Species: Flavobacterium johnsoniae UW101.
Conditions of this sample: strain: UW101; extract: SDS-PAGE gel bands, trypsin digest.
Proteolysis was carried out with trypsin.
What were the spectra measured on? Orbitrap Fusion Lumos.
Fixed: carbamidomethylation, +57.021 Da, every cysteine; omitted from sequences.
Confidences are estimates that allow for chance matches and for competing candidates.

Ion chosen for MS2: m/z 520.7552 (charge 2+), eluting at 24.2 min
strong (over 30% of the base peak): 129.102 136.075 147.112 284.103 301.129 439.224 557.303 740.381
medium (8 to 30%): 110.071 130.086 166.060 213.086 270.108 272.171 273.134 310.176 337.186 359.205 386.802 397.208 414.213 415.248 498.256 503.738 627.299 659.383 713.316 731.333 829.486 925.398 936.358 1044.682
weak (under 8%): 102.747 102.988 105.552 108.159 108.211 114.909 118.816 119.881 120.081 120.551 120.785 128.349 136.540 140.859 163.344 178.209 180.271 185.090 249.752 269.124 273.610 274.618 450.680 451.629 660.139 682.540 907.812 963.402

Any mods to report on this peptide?
No, none.

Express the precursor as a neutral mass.
The value is 1039.496 Da, the product of (m/z − 1.00728) and 2.

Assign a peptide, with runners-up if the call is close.
1) YHLETSYK [near certain, 99%]

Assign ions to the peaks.
301.129	b2+
740.381	y6+
439.224	y7++
129.102	y1-H2O+
136.075	immonium Y
147.112	y1+
110.071	immonium H
273.134	a2+
627.299	y5+
414.213	b3+
498.256	y4+
130.086	y1-NH3+
397.208	y3+
310.176	y2+
731.333	b6+

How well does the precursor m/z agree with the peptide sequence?
Using the theoretical m/z of 520.7560, one obtains an error of -1.5 ppm.